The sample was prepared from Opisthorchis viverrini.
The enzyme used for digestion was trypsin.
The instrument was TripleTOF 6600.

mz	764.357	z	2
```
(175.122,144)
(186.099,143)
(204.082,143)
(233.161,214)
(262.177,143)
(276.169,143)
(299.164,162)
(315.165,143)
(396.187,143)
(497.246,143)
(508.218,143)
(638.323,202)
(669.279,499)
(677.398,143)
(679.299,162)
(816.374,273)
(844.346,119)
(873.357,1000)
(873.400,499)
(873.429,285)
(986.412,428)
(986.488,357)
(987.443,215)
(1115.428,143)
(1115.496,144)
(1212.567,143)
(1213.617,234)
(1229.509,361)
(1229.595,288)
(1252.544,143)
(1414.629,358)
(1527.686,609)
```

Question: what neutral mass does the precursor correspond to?
1526.699 Da [(m/z − 1.00728) × 2].

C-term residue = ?
Arginine, symbol R.

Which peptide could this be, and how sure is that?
{"IGQNELGFDYDTR": "99%"}

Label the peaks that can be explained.
175.122 -> y(1) | 276.169 -> y(2) | 669.279 -> y(5) | 816.374 -> y(6) | 873.357 -> y(7) | 986.488 -> y(8) | 1115.496 -> y(9) | 1229.509 -> y(10) | 679.299 -> y(11)(2+) | 1414.629 -> y(12) | 299.164 -> b(3) | 1252.544 -> b(11) | 396.187 -> b(4)-NH3 | 638.323 -> b(6)-NH3 | 1527.686 -> precursor

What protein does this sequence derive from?
Tetraspanin (X801_10136, A0A1S8WI12), residues 195 to 207.

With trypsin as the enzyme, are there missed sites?
Missed cleavages: none.

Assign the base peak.
At m/z 873.357 the ion is y(7), which denotes the last 7 residues (GFDYDTR), charge 1+.